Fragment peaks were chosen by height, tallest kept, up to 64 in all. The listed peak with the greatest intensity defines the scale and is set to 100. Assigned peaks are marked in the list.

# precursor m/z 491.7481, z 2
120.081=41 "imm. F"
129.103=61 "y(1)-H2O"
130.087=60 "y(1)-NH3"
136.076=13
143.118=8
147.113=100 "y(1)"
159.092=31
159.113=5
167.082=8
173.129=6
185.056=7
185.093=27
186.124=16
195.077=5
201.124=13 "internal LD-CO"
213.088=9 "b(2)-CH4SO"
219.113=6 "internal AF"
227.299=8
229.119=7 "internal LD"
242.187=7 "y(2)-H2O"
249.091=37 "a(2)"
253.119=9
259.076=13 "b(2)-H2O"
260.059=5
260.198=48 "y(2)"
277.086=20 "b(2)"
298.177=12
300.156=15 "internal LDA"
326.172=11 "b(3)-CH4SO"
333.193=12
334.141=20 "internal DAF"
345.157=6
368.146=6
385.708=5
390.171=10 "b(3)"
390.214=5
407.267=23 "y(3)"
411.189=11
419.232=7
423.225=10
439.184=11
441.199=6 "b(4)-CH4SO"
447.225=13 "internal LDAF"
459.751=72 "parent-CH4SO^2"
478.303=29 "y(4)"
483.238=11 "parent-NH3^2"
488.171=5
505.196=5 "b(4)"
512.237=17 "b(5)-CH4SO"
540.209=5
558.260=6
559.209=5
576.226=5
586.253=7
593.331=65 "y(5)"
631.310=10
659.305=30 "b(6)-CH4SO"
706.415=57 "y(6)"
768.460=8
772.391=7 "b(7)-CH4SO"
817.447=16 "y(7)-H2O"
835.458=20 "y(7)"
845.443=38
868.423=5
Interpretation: M[Oxidation]ELDAFLK
Conf.: 99%
PTMs: oxidation on M1 | Molecular formula: C44H71N9O14S | Mass error: -2.5 ppm | Species: Arabidopsis thaliana

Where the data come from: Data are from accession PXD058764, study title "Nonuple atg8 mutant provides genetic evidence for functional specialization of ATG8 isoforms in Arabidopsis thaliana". The sample analysed here came from Arabidopsis thaliana. Experimental condition: strain: Col-0; material: seedlings, 7-day-old; extract: streptavidin pull-down of biotinylated proteins, on-bead trypsin digest. The digest was prepared with trypsin. These are HCD spectra acquired on Orbitrap Exploris 480.